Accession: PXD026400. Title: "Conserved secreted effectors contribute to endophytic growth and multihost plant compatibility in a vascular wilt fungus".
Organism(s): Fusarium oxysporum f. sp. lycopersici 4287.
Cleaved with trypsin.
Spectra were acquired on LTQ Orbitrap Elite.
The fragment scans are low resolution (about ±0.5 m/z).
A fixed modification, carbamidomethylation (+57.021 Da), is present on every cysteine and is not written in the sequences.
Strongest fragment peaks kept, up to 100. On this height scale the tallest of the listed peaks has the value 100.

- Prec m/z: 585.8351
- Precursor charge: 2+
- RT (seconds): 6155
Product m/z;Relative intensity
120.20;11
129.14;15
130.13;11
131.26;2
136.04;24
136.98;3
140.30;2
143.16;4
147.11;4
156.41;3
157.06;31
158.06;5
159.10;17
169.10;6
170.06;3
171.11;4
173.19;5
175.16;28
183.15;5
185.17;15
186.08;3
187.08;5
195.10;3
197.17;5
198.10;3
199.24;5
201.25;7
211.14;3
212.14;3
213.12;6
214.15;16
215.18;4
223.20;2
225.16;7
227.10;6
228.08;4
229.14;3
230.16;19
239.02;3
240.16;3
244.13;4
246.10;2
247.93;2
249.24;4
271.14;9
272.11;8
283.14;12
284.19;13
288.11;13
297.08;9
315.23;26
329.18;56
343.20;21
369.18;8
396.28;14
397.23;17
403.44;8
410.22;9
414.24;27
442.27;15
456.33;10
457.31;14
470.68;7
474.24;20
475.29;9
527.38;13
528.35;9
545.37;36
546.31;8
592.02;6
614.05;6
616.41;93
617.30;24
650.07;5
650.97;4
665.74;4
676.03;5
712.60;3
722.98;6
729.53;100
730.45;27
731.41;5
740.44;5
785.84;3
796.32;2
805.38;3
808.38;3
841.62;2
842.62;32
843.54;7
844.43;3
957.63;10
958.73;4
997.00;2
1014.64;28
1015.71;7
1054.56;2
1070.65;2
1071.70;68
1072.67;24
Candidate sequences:
1) VGGDILAAWLR | 0.99
Mods: none | Molecular formula: C54H87N15O14 | Calculated monoisotopic mass: 1169.6557 Da | Precursor mass error: -0.0 ppm | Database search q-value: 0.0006 | Source protein: Peptide hydrolase (FOXG_02417, A0A0J9UEX1) | Position in protein: 359-369 | Observed mass: 1169.656 Da | Stretches of unproven order: none
Interpreted peaks: [(129.14, "a2"), (157.06, "b2"), (159.10, "immonium W"), (175.16, "y1"), (214.15, "b3"), (271.14, "y2-NH3"), (288.11, "y2"), (329.18, "b4"), (414.24, "a5"), (442.27, "b5"), (456.33, "y3-H2O"), (457.31, "y3-NH3"), (474.24, "y3"), (475.29, "y3 iso1"), (527.38, "y4-H2O or a6"), (545.37, "y4"), (546.31, "y4 iso1"), (616.41, "y5"), (617.30, "y5 iso1"), (729.53, "y6"), (730.45, "y6 iso1"), (842.62, "y7"), (843.54, "y7 iso1"), (957.63, "y8"), (958.73, "y8 iso1"), (1014.64, "y9"), (1015.71, "y9 iso1"), (1054.56, "y10-NH3"), (1071.70, "y10"), (1072.67, "y10 iso1")]